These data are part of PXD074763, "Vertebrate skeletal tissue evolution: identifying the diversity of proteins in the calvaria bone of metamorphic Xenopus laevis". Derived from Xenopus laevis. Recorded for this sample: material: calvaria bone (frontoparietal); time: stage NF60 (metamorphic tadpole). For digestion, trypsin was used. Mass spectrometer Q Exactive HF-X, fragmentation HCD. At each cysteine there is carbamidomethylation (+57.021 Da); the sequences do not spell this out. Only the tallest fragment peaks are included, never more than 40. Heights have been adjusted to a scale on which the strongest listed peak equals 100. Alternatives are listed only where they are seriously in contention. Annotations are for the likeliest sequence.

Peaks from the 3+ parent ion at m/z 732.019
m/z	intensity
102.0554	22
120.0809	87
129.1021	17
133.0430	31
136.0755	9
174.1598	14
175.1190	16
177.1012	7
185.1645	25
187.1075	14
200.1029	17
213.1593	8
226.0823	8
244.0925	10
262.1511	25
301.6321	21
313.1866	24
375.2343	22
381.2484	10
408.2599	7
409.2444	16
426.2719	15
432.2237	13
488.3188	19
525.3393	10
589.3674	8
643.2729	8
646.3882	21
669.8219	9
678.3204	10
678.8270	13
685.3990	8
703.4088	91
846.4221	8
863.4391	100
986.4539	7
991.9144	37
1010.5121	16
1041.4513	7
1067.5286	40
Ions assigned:
102.06,Imm-E
120.08,Imm-F
133.04,Imm-C(cam)
175.12,y1
185.16,internal-LV-CO
200.10,b2
213.16,internal-LV
226.08,internal-EN-H2O
244.09,internal-EN
262.15,y2
313.19,b3
375.23,y3
408.26,b4-H2O
409.24,b4-NH3
426.27,b4
432.22,y8++
488.32,y4
525.34,b5
589.37,y5
646.39,y6
685.40,y7-H2O
703.41,y7
863.44,y8
1010.51,y9
1067.53,y10
Call: QALLVDDENEGFCGGTILSR, probability 99%
Matched intensity: 77%
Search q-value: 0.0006
Source protein: coagulation factor Xa (f10.L, Q6PAG2)
Residues whose order the peaks leave open: Q1-A2, D6-E10